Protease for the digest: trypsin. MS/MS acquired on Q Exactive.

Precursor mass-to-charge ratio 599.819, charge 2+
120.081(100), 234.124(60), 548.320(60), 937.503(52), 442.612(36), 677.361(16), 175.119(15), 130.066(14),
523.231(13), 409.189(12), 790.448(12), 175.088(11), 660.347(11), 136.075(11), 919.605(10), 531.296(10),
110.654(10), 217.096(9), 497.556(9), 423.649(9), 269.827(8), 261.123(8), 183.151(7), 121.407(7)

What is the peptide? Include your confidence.
NFFIEPYIR - 99%

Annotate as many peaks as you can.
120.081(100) F immonium, 234.124(60) a2, 548.320(60) y4, 937.503(52) n/a, 442.612(36) n/a, 677.361(16) y5, 175.119(15) y1, 130.066(14) n/a,
523.231(13) n/a, 409.189(12) b3, 790.448(12) y6, 175.088(11) n/a, 660.347(11) n/a, 136.075(11) Y immonium, 919.605(10) n/a, 531.296(10) y4-NH3,
110.654(10) n/a, 217.096(9) n/a, 497.556(9) n/a, 423.649(9) n/a, 269.827(8) n/a, 261.123(8) internal PY, 183.151(7) n/a, 121.407(7) n/a

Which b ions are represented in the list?
b3.